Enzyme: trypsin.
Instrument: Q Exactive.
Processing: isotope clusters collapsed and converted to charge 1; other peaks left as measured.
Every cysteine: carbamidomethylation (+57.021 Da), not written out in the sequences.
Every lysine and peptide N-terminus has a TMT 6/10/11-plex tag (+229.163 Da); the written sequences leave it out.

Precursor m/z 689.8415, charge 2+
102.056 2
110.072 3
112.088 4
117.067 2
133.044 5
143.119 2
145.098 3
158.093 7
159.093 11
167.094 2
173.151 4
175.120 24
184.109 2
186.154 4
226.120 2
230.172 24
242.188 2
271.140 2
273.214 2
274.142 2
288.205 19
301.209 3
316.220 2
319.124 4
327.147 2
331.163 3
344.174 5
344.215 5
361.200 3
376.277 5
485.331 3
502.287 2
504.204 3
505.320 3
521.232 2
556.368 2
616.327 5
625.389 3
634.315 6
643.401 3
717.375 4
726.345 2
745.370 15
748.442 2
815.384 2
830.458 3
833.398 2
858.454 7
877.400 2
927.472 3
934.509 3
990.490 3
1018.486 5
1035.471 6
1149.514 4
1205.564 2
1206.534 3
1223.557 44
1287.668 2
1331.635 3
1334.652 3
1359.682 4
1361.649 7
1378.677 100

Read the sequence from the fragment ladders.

Given a precursor m/z of 689.8415 and a charge of 2+, the neutral mass equals 1377.668 Da.

y ladder, read from the C-terminal end, beginning with water plus a proton (19.018):
y1 175.120: +156.102 = R
y2 361.200: +186.080 = W
y3 521.232: +160.032 = C(+57.02)
y4 634.315: +113.083 = L/I
y6 877.400: +243.085 = a gap that may be D + Q, or E + N, or G + W (this step gives no order)
y8 1035.471: +158.071 = a gap that may be A + S, or G + T (this step gives no order)
MH+ exceeds the last y ion by 343.20, corresponding to N with the terminal +229.16

In the b series, reading runs from the N-terminus and begins at a proton (1.007):
b1 344.215: +343.208 = N with the terminal +229.16
b3 502.287: +158.072 = a gap that may be A + S, or G + T (this step gives no order)
b4 616.327: +114.040 = N
b5 745.370: +129.043 = E
b6 858.454: +113.084 = L/I
b7 1018.486: +160.032 = C(+57.02)
Last b ion to MH+ minus water: 342.18 = a gap that may be R + W (this step gives no order)

The steps fix N(158.072 Da)NELCWR, where a mass stands for residues that they leave open. Any L could be I.

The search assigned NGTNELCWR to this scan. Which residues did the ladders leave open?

158.072 Da is GT, whose residues add up to 158.069.
Whole peptide: calculated 1377.666 Da, measured 1377.668.

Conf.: 99%
Fragment matches: 175.120 = y1; 361.200 = y2; 521.232 = y3; 634.315 = y4; 877.400 = y6; 1035.471 = y8; 344.215 = b1; 502.287 = b3; 616.327 = b4; 745.370 = b5; 858.454 = b6; 1018.486 = b7; 158.093 = y1-NH3; 344.174 = y2-NH3; 504.204 = y3-NH3; 316.220 = a1; 717.375 = a5; 830.458 = a6; 990.490 = a7; 1378.677 = precursor; 102.056 = imm. E; 112.088 = imm. R-NH3; 133.044 = imm. C(cam); 159.093 = imm. W; 230.172 = cleaved tag